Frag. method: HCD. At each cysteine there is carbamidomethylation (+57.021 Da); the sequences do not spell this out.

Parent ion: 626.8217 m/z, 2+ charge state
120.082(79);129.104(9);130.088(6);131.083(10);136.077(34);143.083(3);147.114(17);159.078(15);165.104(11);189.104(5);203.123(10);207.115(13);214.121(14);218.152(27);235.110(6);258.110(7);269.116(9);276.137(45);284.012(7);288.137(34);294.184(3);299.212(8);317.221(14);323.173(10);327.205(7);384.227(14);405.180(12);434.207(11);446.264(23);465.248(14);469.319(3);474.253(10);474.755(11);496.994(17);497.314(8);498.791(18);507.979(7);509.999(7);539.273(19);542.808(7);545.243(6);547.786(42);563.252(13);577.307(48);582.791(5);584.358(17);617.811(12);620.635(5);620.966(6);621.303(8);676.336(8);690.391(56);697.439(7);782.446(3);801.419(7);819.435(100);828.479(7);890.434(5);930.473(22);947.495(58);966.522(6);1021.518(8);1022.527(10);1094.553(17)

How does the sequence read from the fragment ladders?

The precursor at m/z 626.8217 with charge 2+ has a neutral mass of 1251.629 Da.

y ions, from the C-terminus, starting at water plus a proton (19.018):
y1 147.114: +128.096 = K
y2 218.152: +71.038 = A
y3 317.221: +99.069 = V
y4 446.264: +129.043 = E
y5 577.307: +131.043 = M
y6 690.391: +113.084 = L/I
y7 819.435: +129.044 = E
y8 947.495: +128.060 = Q
Mass difference, last y ion to MH+: 305.14 = a stretch that the mass alone does not identify

b series, read from the N-terminus, beginning at a proton (1.007):
b2 159.078: +158.071 = maybe A + S, or G + T; order not shown
b4 434.207: +275.129 = maybe F + Q, or K + M(+15.99); order not shown
b5 563.252: +129.045 = E
b6 676.336: +113.084 = L/I

The complement of y 947.495 lies 147.07 from b 159.078: F

The steps fix {158.071}FQELMEVAK, where a mass stands for residues that they leave open. Leu and Ile weigh the same, so both are written L.

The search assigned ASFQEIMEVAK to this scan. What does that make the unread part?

The gap of 158.071 is AS, calculated 158.069.
Whole peptide: calculated 1251.617 Da, measured 1251.629.

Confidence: confident
Labelled peaks: {"120.082": "imm F", "129.104": "y1-18", "130.088": "y1-17", "131.083": "a2", "147.114": "y1", "159.078": "b2", "207.115": "int SF-28", "218.152": "y2", "235.110": "int SF", "258.110": "int QE", "276.137": "int FQ", "288.137": "b3-18", "299.212": "y3-18", "317.221": "y3", "405.180": "int FQE", "434.207": "b4", "446.264": "y4", "465.248": "y8-18^2", "474.253": "y8^2", "474.755": "y8^2 isotope", "539.273": "y9-17^2", "545.243": "b5-18", "547.786": "y9^2", "563.252": "b5", "577.307": "y5", "582.791": "y10-17^2", "617.811": "prec-18^2", "676.336": "b6", "690.391": "y6", "801.419": "y7-18", "819.435": "y7", "930.473": "y8-17", "947.495": "y8"}